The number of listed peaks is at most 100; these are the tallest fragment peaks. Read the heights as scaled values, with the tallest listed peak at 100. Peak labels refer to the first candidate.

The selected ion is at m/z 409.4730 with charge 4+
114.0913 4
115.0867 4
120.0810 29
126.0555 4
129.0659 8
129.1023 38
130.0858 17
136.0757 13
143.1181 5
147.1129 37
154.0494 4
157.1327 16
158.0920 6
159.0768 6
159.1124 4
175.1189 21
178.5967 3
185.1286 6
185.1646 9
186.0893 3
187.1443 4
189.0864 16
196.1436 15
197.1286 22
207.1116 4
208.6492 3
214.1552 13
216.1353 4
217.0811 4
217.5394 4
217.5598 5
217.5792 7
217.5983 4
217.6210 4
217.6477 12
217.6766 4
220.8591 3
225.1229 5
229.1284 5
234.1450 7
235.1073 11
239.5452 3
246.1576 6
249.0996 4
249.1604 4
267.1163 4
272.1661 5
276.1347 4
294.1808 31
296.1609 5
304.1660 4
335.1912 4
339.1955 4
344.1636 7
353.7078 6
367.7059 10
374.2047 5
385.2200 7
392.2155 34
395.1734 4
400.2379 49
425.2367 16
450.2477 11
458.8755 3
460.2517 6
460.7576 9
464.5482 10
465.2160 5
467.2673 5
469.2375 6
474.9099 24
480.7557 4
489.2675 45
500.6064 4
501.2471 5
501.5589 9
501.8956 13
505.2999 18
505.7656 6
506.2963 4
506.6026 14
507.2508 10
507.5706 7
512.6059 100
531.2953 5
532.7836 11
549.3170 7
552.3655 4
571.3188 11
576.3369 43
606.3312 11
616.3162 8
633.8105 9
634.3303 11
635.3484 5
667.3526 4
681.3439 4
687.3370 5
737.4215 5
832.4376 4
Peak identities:
* 175.1189 = y1
* 246.1576 = y2
* 450.2477 = y4
* 549.3170 = y5
* 606.3312 = y6
* 425.2367 = y8 2+
* 460.7576 = y9 2+
* 489.2675 = y10 2+
* 532.7836 = y11 2+
* 633.8105 = y13 2+
* 474.9099 = y14 3+
* 512.6059 = y15 3+
* 571.3188 = b5
* 158.0920 = y1-NH3
* 229.1284 = y2-NH3
* 832.4376 = y8-NH3
* 480.7557 = y10-NH3 2+
* 467.2673 = b4-NH3
* 185.1646 = a2
* 276.1347 = internal-GFA
* 304.1660 = internal-VGF
* 385.2200 = internal-LRD
* 120.0810 = F immonium
Rank 1: VLRDSSGASRGVGFAR
P(correct): 0.99
Not ruled out: none found
PTMs: none | Precursor error: -1.2 ppm | Species: Mus musculus | Stretches of unproven order: D4-S5, S9-R10, G13-F14
Further peaks fit a co-eluting peptide: QIALGTSK (2+, m/z 409.24): y1 147.1129, y2 234.1450, y3 335.1912, y4 392.2155, y5 505.2999, y6 576.3369

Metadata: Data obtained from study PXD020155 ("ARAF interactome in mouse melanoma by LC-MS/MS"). Origin (species): Mus musculus. Conditions of this sample: strain: NRAS-mutated mouse melanoma cells; material: cultured melanoma cells; medium: HAM F-12 with 10% fetal bovine serum; extract: anti-ARAF immunoprecipitation, on-bead tryptic digest. The peptides come from proteins digested with trypsin. MS instrument: Q Exactive HF-X | fragmentation: HCD.